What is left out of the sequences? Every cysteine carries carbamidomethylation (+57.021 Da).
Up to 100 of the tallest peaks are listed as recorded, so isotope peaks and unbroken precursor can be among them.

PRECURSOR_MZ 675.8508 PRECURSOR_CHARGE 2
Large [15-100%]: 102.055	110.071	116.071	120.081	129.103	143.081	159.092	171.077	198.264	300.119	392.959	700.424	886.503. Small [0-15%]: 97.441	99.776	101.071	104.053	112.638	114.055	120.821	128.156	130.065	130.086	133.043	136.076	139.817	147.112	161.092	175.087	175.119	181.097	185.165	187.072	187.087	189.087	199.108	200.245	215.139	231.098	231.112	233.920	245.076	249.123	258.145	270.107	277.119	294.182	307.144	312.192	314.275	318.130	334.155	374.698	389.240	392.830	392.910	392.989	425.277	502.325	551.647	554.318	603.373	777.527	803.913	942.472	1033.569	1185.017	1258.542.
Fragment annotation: y_1 +K at 147.112; y_3 +LE at 389.240; y_4 +L at 502.325; y_5 +T at 603.373; y_6 +P at 700.424; y_7 +W at 886.503; y_8 +F at 1033.569; b_2 +ST at 189.087; b_3 +E at 318.130; y_1-H2O at 129.103; y_1-NH3 at 130.086; y_2-H2O at 258.145; b_2-H2O at 171.077; b_3-H2O at 300.119; a_2 at 161.092; internal PT-H2O at 181.097; internal PT at 199.108; internal TL at 215.139; internal TE at 231.098; internal EF-CO at 249.123; internal EF at 277.119; internal PTL-H2O at 294.182; internal PTL at 312.192; internal FW at 334.155; internal PTLL at 425.277; internal PTLLE at 554.318; imm E at 102.055; imm F at 120.081; imm W at 159.092
Best hit: STEFWPTLLEK, probability 0.99
Modifications: none; Calculated mass: 1349.6867 Da; Precursor mass error: +0.2 ppm; Bond coverage: 8 of 10; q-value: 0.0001; Neutral mass: 1349.687 Da; Order not fixed by the main ion series: S1-T2, L9-E10

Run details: organism=Schistosoma mansoni. Recorded for this sample: material: esophageal fragment; time: adult, 45 days after mouse infection. Enzyme used for proteolysis: trypsin.